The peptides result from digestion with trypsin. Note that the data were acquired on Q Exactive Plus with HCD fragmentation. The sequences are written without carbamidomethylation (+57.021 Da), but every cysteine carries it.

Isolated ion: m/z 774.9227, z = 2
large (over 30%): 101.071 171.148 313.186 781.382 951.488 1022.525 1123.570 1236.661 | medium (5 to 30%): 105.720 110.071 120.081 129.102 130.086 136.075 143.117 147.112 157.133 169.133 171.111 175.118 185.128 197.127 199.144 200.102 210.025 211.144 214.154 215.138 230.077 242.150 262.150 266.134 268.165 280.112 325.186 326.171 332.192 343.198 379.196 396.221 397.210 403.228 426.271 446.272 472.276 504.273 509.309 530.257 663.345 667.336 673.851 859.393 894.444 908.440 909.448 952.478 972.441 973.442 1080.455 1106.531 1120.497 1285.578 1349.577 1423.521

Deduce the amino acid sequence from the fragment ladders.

Neutral mass 1547.831 Da (precursor m/z 774.9227, 2+).

y ions: C-terminus first, starting mass water plus a proton (19.018):
y1 147.112: +128.094 = K
y3 332.192: +185.080 = a gap that may be A + N, or G + Q (this step gives no order)
y4 403.228: +71.036 = A
y5 504.273: +101.045 = T
y6 667.336: +163.063 = Y
y7 781.382: +114.046 = N
y9 951.488: +170.106 = a gap that may be A + V, or G + L/I (this step gives no order)
y10 1022.525: +71.037 = A
y11 1123.570: +101.045 = T
y12 1236.661: +113.091 = L/I
Intact peptide (MH+) less the final y ion: 312.18 = unidentified residues

b series | from N-terminus | start H+ (1.007):
b2 185.128: +184.121 = a gap that may be A + L/I (this step gives no order)
b3 313.186: +128.058 = Q
b4 426.271: +113.085 = L/I

These steps get as far as [184.121]QLTA[170.106]NYTA[185.080]K, leaving the gaps open. Mass does not tell L from I, so L stands for either.

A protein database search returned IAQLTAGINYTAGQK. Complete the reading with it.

- IA: calculated 184.121, observed 184.121
- GI: calculated 170.106, observed 170.106
- GQ: calculated 185.080, observed 185.080
Peptide mass: 1547.831 Da (calculated).

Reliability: firm, 99%
Assigned peaks:
101.07	imm(Q)
129.10	y1-H2O
130.09	y1-NH3
136.08	imm(Y)
143.12	internal-GI-CO
147.11	y1
157.13	a2
171.11	internal-GI
185.13	b2
197.13	internal-LT-H2O
200.10	internal-AQ
214.15	internal-QL-CO
215.14	internal-LT
242.15	internal-QL
313.19	b3
325.19	internal-QLT-H2O
332.19	y3
343.20	internal-QLT
403.23	y4
426.27	b4
504.27	y5
509.31	b5-H2O
667.34	y6
673.85	y13-H2O 2+
781.38	y7
951.49	y9
1022.53	y10
1123.57	y11
1236.66	y12